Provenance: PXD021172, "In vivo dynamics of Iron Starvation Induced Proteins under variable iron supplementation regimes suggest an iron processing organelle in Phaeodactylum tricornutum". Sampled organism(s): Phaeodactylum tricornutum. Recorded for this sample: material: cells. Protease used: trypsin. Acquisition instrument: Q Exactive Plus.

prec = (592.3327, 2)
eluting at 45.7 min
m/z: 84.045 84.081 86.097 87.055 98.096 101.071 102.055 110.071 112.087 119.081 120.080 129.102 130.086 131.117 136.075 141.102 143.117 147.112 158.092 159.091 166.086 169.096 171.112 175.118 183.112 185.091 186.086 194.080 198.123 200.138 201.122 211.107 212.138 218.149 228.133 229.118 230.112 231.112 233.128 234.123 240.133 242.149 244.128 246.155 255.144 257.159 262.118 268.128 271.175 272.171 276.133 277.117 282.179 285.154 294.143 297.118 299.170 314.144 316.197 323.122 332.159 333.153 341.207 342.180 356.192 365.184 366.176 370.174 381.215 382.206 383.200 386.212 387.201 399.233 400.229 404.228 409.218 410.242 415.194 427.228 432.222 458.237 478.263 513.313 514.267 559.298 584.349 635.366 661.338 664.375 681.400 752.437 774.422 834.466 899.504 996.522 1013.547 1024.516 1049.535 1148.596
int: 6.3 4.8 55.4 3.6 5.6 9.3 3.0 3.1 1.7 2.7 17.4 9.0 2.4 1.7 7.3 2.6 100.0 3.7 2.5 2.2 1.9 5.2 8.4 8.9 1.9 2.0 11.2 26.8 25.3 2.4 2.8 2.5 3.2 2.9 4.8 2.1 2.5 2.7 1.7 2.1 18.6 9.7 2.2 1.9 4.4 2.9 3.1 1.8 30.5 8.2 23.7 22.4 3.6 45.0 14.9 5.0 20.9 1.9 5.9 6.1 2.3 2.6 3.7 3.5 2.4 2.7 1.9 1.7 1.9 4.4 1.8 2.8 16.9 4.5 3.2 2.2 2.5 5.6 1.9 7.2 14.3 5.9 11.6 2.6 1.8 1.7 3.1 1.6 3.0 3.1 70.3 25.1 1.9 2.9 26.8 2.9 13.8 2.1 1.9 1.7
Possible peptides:
#1 (cam)-LNFAPAIQPR (very likely, 85%)
#2 anything else (long shot, 15%)
Modified residues: carbamidomethylation on the N-terminus
Chemical formula: C54H86N16O14
Theoretical neutral mass: 1182.6509 Da
Precursor mass error: -0.1 ppm
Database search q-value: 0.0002
Protein match: Photosystem I P700 chlorophyll a apoprotein A1 (psaA, A0T0L9)
Species: Phaeodactylum tricornutum
Observed mass: 1182.651 Da
Residues whose order the peaks leave open: none
Peak labels: 84.045 (Imm-Q-NH3) | 86.097 (Imm-L/I) | 87.055 (Imm-N) | 101.071 (Imm-Q) | 112.087 (Imm-R-NH3) | 120.080 (Imm-F) | 141.102 (internal AP-CO) | 143.117 (a1) | 158.092 (y1-NH3) | 169.096 (internal AP) | 171.112 (b1) | 175.118 (y1) | 234.123 (internal NF-CO) | 240.133 (internal APA) | 242.149 (internal IQ) | 255.144 (y2-NH3) | 257.159 (a2) | 262.118 (internal NF) | 268.128 (b2-NH3) | 272.171 (y2) | 282.179 (internal PAI) | 285.154 (b2) | 333.153 (internal NFA) | 341.207 (y6++) | 383.200 (y3-NH3) | 387.201 (internal FAPA) | 400.229 (y3) | 404.228 (a3) | 415.194 (b3-NH3) | 432.222 (b3) | 513.313 (y4) | 584.349 (y5) | 664.375 (y6-NH3) | 681.400 (y6) | 752.437 (y7) | 899.504 (y8) | 996.522 (y9-NH3) | 1013.547 (y9)